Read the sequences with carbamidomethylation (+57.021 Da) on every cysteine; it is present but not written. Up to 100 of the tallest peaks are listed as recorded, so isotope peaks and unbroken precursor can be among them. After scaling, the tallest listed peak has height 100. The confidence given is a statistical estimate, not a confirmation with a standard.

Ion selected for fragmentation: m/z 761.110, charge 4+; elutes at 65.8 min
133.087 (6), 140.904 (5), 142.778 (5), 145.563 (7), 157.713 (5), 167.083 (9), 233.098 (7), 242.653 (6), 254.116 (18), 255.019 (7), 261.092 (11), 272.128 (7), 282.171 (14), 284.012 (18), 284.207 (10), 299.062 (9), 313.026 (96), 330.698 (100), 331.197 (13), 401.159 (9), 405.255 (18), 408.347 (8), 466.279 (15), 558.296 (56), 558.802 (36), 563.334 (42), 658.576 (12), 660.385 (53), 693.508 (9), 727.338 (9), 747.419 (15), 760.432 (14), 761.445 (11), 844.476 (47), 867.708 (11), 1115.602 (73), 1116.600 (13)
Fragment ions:
y4 466.279
y5 +P 563.334
y5^2 282.171
y6 +P 660.385
y6^2 330.698
y7 +S 747.419
y8 +P 844.476
y11 +PSS 1115.602
y11^2 558.296
b2 +EM 261.092
a2 233.098
int PSS-H2O 254.116
int PSS 272.128
y6^2 M+1 331.197
y11^2 M+1 558.802
y11 M+1 1116.600
Interpretation: EMASLSVETQSTSSEEMVPSSPSPPPPPR
Estimated probability: 90%
Lower-ranked matches: -
Chemical formula: C127H205N33O49S2; Explained intensity: 64%; Backbone bonds with an ion: 7 of 28; Protein: Retinoic acid receptor gamma (RARG, P13631); Residues: 57-85; Precursor neutral mass: 3040.411 Da

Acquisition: In terms of species, the sample is from Homo sapiens. Cleavage enzyme: trypsin. The technique used to fragment the peptides was HCD.